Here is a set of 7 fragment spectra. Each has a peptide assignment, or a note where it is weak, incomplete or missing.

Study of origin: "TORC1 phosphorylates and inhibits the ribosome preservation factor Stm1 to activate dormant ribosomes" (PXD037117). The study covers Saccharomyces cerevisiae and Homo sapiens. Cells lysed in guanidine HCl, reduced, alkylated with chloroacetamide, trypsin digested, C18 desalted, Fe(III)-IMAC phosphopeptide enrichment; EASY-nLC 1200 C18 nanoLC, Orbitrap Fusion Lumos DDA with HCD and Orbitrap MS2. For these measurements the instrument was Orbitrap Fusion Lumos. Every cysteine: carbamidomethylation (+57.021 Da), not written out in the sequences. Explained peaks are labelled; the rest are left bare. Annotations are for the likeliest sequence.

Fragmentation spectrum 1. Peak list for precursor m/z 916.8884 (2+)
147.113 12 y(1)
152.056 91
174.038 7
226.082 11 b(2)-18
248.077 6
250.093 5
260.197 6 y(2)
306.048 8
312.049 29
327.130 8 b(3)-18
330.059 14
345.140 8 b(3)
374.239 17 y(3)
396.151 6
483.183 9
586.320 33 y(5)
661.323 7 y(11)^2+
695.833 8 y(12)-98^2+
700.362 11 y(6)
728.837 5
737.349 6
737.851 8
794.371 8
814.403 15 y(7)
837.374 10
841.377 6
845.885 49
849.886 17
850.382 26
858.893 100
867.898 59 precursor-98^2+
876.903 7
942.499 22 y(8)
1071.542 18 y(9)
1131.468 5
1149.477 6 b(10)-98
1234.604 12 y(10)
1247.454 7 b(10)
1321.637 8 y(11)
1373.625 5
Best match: (ac)-SNTS(ph)SYEKNNPDNLK (0.90)
Modified residues: acetylation on the N-terminus and phosphorylation on S4
Chemical formula: C72H114N21O33P
Precursor mass error: -0.2 ppm
Backbone bonds with an ion: 11 of 14

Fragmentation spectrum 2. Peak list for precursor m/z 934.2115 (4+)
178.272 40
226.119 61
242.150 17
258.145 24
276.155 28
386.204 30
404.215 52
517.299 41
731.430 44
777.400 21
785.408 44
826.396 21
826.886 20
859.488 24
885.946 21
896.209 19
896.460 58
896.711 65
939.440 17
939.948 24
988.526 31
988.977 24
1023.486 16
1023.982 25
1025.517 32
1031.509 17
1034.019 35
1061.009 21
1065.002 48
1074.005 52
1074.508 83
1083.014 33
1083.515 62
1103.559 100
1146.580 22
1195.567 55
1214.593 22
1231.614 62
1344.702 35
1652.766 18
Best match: no reliable match

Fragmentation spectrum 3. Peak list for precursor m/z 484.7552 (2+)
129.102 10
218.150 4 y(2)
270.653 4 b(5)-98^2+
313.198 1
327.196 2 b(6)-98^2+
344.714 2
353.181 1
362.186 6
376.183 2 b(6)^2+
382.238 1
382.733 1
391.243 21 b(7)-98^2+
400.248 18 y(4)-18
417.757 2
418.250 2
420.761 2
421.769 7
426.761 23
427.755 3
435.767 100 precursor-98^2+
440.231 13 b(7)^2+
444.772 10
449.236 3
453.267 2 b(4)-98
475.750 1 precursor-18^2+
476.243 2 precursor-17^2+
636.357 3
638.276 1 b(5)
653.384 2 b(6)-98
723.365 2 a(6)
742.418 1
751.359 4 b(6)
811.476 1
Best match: RRAS(ph)SLKA (0.75) / RRASS(ph)LKA (0.25)
Positional isomers that this scan does not fully resolve.

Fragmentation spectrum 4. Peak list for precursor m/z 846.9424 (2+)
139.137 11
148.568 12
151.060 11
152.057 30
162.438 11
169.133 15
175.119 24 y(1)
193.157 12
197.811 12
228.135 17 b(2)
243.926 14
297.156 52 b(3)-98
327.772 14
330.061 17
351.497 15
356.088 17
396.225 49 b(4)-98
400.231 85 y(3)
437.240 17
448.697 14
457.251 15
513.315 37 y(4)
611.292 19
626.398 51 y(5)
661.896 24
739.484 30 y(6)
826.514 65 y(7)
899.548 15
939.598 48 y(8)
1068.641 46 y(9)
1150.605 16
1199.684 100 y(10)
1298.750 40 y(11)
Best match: NLS(ph)VMELSILLPQR (0.99)
Modified residues: phosphorylation on S3
Chemical formula: C71H126N19O24PS
Precursor mass error: +1.2 ppm
Backbone bonds with an ion: 11 of 13

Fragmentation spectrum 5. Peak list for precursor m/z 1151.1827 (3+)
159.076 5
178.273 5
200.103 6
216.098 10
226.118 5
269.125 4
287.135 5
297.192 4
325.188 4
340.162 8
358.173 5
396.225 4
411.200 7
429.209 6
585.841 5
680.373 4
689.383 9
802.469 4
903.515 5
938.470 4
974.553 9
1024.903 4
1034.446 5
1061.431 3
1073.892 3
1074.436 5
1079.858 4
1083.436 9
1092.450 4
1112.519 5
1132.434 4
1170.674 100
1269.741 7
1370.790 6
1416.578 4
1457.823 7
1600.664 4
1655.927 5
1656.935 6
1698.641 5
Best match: unidentified

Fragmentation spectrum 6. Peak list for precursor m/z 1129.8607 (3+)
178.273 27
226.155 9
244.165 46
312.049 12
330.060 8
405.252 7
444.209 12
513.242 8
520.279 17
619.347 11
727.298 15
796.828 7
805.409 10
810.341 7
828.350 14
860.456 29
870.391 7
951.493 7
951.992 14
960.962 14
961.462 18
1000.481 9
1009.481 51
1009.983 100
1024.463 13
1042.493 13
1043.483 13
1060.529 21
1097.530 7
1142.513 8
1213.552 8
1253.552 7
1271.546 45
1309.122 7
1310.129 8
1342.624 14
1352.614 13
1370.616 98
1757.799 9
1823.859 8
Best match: none found

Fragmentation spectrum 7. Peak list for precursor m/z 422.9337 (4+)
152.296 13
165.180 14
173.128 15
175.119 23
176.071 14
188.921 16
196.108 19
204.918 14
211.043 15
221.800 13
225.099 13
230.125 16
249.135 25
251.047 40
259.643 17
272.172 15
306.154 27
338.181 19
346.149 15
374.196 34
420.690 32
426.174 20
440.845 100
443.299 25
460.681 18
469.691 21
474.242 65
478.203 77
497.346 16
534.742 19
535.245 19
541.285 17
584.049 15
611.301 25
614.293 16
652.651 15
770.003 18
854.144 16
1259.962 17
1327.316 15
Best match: no confident match